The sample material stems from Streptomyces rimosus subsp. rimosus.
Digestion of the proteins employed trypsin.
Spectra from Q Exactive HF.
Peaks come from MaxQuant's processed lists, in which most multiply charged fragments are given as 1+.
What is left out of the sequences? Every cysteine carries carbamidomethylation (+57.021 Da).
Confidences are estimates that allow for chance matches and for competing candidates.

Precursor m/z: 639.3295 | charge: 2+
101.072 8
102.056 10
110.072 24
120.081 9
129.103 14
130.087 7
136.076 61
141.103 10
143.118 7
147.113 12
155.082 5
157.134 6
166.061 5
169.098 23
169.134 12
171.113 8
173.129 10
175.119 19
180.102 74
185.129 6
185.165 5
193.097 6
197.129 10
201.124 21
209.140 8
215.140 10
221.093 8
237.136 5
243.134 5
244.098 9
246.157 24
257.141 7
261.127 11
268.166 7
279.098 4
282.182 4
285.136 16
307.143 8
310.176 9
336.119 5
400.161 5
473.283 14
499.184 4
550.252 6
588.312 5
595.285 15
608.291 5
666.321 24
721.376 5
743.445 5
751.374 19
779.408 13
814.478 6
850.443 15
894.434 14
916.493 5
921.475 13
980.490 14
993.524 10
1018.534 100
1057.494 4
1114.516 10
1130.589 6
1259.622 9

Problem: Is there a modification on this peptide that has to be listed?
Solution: No.

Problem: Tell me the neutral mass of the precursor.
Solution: First m/z − 1.00728, then × 2: 1276.644 Da.

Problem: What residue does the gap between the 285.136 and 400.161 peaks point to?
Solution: Measured gap 115.025 versus residue mass 115.027: a match to aspartate (D).

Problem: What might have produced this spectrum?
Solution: FHDLLQVDYK (confidence 0.99)

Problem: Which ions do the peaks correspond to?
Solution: y1+ 147.113, y2+ 310.176, y8+ 993.524, y9+ 1130.589, b2+ 285.136, b3+ 400.161, y1-H2O+ 129.103, y1-NH3+ 130.087, b9-NH3+ 1114.516, a2+ 257.141, imm Q 101.072, imm H 110.072, imm F 120.081, imm Y 136.076

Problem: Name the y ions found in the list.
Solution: y1, y2, y8 and y9.

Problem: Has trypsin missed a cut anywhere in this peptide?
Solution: It has none.

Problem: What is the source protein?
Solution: 3-oxoacyl-[acyl-carrier-protein] synthase 3 (fabH1, A0ABY3YY91), residues 204 to 213.